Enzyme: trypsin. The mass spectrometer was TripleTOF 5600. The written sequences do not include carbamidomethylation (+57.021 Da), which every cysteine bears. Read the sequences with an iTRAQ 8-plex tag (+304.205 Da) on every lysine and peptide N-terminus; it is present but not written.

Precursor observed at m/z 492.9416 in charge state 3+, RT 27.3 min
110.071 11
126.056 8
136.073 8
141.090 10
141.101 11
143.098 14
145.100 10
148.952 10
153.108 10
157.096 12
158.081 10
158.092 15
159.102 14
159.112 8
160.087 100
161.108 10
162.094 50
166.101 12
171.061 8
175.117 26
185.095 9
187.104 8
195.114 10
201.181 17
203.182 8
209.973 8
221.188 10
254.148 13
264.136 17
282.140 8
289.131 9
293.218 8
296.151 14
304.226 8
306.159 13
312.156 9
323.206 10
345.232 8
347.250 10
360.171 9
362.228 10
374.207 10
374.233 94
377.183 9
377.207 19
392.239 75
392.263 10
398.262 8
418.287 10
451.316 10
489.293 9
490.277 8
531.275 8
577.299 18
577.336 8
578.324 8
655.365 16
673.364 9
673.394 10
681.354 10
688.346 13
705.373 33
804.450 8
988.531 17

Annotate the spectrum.
175.117 (y1), 306.159 (y2), 490.277 (y4), 705.373 (y6), 804.450 (y7), 988.531 (y9), 392.239 (b1), 489.293 (b2), 673.394 (b4), 158.092 (y1-NH3), 289.131 (y2-NH3), 360.171 (y3-NH3), 688.346 (y6-NH3), 655.365 (b4-H2O)

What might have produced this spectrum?
SPPSVQSLAMR (very high)

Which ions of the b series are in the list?
b1, b2 and b4.